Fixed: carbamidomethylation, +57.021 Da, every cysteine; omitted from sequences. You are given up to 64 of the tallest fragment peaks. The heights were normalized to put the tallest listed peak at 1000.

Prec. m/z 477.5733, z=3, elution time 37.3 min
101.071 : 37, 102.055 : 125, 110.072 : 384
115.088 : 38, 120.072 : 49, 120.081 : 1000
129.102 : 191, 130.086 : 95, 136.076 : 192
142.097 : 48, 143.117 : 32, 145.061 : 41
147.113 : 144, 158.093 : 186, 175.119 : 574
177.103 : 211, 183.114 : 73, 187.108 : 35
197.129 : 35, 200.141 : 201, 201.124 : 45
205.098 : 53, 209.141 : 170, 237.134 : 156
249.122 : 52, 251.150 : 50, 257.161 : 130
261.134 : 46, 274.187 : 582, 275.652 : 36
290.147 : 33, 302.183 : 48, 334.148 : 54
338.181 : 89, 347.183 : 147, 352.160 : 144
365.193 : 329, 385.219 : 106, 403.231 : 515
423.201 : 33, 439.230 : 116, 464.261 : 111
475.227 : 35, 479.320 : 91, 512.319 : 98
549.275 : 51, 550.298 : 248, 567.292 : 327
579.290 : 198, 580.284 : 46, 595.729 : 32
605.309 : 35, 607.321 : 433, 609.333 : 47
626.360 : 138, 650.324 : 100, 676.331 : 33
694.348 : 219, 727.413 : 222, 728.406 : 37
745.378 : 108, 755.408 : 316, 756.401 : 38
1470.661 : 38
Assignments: y1 +R at 175.119, y2 +V at 274.187, y3 +E at 403.231, y4 +F at 550.298, y4^2+ at 275.652, y5 +G at 607.321, y6 +S at 694.348, b3 +NIH at 365.193, b4 +V at 464.261, b5 +D at 579.290, b5^2+ at 290.147, b6 +A at 650.324, y1-NH3 at 158.093, y2-NH3 at 257.161, y3-H2O at 385.219, y9-H2O^2+ at 475.227, b3-H2O at 347.183, a2 at 200.141, SG internal at 145.061, GF-CO internal at 177.103, GF internal at 205.098, HV-CO internal at 209.141, HV internal at 237.134, IH internal at 251.150, HVD internal at 352.160, HVDA internal at 423.201, imm E at 102.055, imm H at 110.072, imm F at 120.081
Proposed sequence: NIHVDASSGFEVR 99%
Calculated mass: 1429.6950 Da
Matched intensity: 68%
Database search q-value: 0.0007
Source protein: Orn/DAP/Arg decarboxylase 2 N-terminal domain-containing protein (PTTT1_LOCUS40689, A0A8J9TAG8)
Measured neutral mass: 1429.698 Da
Order not fixed by the main ion series: N1-H3

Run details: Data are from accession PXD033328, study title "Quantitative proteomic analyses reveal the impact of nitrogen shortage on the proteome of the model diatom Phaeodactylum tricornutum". Taxonomy: Phaeodactylum tricornutum. 20 µg protein stacked in NuPAGE gel, in-gel trypsin digestion, tip-based strong cation exchange into 4 fractions, C18 desalting; nanoLC (Reprosil C18, 140 min gradient) on Q Exactive HF, data-dependent MS/MS. Sample conditions: strain: Pt1 CCMP2561; material: cells; time: 7 days. Enzymatic digestion was performed using trypsin. The measurements used Q Exactive HF as the mass spectrometer and HCD for fragmentation.